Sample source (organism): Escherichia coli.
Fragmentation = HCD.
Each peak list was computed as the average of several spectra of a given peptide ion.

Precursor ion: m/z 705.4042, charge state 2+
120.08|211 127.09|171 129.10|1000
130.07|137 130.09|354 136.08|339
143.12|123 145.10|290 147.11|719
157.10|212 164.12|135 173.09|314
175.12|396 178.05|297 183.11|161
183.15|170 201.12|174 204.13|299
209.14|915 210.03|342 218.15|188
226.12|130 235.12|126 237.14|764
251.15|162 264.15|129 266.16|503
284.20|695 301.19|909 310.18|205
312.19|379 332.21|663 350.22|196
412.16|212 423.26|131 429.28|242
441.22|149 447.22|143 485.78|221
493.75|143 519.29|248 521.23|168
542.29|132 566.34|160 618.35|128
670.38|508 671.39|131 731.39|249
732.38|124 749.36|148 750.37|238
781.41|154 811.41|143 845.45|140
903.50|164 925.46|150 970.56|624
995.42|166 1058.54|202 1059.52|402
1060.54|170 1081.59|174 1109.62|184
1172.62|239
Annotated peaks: 147.11 (y1); 204.13 (y2); 301.19 (y3); 429.28 (y4); 566.34 (y5); 970.56 (y9); 485.78 (y9(2+)); 312.19 (b3); 731.39 (b7); 1109.62 (b10); 129.10 (y1-18); 130.09 (y1-17); 1081.59 (y10-17); 519.29 (b5-18); 284.20 (a3); 542.29 (int PGHIH); 670.38 (int PGHIHK); 732.38 (b7 M+1)
ID: [Formyl]-IGIQPGHIHKPGK 99%
Theoretical neutral mass: 1408.7939 Da | Matched intensity: 40% | Bond coverage: 8 of 12